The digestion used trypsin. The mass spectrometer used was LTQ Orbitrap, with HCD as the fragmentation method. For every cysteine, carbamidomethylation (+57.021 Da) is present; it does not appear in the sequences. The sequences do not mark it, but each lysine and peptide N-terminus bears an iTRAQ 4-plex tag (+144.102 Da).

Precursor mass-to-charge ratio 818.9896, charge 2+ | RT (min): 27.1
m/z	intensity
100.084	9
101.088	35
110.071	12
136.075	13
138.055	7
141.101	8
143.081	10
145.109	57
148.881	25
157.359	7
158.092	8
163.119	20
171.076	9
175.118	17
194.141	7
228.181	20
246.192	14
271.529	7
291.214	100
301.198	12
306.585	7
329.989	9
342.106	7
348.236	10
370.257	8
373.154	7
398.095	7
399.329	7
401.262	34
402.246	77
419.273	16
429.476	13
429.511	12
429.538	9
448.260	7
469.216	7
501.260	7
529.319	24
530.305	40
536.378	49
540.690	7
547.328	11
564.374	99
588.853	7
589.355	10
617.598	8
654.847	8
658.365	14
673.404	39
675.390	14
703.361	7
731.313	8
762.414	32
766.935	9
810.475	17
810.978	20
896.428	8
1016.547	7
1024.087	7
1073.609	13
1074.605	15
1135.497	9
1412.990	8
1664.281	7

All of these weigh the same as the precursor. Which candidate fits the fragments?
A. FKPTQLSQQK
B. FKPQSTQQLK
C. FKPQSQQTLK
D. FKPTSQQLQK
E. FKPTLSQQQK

Selected: E, FKPTLSQQQK.

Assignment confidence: secure, 99%
What each peak is:
145.109 → cleaved tag
291.214 → y_1
370.257 → KP internal
401.262 → y_2-H2O
402.246 → y_2-NH3
419.273 → y_2
529.319 → y_3-H2O
530.305 → y_3-NH3
536.378 → a_2
547.328 → y_3
564.374 → b_2
658.365 → y_4-NH3
673.404 → y_9++
675.390 → y_4
762.414 → y_5
810.475 → p-NH3++
810.978 → p-NH3++ isotope
1073.609 → y_8
1074.605 → y_8 isotope